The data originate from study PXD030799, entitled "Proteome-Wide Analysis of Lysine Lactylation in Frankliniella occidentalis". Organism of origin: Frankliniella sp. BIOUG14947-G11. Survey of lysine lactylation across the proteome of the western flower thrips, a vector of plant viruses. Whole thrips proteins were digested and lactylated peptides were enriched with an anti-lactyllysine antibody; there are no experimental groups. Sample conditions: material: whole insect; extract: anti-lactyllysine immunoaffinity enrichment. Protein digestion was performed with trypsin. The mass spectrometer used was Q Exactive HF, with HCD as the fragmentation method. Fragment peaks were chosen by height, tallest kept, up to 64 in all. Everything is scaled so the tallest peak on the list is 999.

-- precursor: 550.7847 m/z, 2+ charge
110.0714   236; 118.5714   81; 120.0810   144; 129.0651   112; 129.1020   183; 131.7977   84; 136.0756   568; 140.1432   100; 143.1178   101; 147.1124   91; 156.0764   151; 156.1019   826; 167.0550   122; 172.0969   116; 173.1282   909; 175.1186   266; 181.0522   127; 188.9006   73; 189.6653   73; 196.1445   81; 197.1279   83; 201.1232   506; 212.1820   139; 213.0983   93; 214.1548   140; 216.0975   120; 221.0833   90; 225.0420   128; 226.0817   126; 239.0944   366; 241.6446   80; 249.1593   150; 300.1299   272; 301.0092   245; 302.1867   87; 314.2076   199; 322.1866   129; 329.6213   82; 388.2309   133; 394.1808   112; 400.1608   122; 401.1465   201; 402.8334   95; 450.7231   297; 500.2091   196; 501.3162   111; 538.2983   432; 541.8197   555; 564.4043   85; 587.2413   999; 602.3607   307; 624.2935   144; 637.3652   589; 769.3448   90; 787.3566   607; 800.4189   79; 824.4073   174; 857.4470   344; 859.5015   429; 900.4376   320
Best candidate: SLLK(lac)SAESGH
Estimated probability: 0.90
Lower-ranked matches: none
Modifications: lactylation on K4
Elemental formula: C46H77N13O18
Calculated mass: 1099.5510 Da
Matched intensity: 36%
Cleavages seen: 7 of 9
Observed mass: 1099.555 Da
Residues the ladder does not order: S1-L2, A6-E7
What each peak is: 156.0764 -> y1, 213.0983 -> y2, 300.1299 -> y3, 500.2091 -> y5, 587.2413 -> y6, 787.3566 -> y7, 394.1808 -> y7++, 900.4376 -> y8, 450.7231 -> y8++, 201.1232 -> b2, 314.2076 -> b3, 769.3448 -> y7-H2O, 173.1282 -> a2, 110.0714 -> imm(H)